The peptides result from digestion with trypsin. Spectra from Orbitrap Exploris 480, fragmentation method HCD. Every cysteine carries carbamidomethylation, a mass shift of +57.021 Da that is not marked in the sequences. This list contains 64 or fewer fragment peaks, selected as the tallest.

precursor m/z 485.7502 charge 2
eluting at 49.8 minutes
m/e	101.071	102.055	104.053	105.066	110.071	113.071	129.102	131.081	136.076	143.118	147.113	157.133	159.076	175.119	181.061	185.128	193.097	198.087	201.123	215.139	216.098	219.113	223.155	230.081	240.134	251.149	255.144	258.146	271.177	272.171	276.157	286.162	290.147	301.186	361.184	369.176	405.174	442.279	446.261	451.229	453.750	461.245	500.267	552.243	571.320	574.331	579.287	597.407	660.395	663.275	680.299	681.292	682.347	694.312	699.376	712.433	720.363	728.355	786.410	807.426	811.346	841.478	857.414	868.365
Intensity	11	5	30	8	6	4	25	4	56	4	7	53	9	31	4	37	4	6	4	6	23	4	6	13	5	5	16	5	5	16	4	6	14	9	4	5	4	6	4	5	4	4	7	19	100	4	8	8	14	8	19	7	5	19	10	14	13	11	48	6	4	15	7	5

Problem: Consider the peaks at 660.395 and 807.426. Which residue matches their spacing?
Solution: It works out to 147.031, which fits methionine (M) with oxidation (residue mass 147.035).

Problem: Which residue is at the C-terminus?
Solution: Residue: lysine (K).

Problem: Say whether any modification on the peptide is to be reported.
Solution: Yes, the peptide carries oxidation on M2.

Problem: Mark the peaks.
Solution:
E immonium	102.06
M immonium	104.05
y1-H2O	129.10
Y immonium	136.08
y1	147.11
y2-H2O	258.15
y2	276.16
y4	446.26
parent-CH4SO 2+	453.75
y6	660.40
y7	807.43

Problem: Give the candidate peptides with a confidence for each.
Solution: YM[+15.9949]TIAVEK
Probability: 0.99
Probable second peptide in the scan: TGMQFDDR, 2+, precursor 485.21. Ions: b2 159.08, y1 175.12, y2 290.15, y3 405.17, y4 552.24, y5 680.30, y7 868.37